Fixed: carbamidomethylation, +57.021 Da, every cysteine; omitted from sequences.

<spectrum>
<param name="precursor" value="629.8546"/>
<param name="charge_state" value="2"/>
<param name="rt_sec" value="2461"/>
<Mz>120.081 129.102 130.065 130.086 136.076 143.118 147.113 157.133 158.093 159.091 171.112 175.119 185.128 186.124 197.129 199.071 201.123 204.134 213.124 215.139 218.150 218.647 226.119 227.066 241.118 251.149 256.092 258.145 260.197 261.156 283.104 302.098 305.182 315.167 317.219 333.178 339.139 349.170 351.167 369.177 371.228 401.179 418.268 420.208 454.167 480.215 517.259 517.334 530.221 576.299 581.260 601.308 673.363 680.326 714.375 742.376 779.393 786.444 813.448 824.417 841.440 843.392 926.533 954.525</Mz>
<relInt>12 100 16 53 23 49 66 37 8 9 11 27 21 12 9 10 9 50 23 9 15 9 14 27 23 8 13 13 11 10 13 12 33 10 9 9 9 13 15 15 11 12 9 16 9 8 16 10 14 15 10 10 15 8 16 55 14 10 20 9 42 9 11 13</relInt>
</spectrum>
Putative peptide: REDEVIVLTGK 0.99
Calculated mass: 1257.6929 Da
From protein: Large ribosomal subunit protein uL24 (rplX, B4F1J5)
Taxon: Proteus mirabilis
Order not fixed by the main ion series: R1-D3, V5-I6
Assigned peaks: 147.11: y1 | 204.13: y2 | 305.18: y3 | 418.27: y4 | 517.33: y5 | 401.18: b3 | 530.22: b4 | 742.38: b6 | 841.44: b7 | 954.53: b8 | 129.10: y1-H2O | 130.09: y1-NH3 | 186.12: y2-H2O | 824.42: b7-NH3 | 714.38: a6 | 813.45: a7 | 926.53: a8 | 371.23: int. VLTG

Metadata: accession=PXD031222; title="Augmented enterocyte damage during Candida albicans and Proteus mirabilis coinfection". The study covers Candida albicans and Proteus mirabilis HI4320. Sample details: strain: HI4320; medium: KBM cell culture medium; treatment: none (unconditioned medium); time: 5 h. The protease here was trypsin. Instrument for these spectra: Q Exactive HF.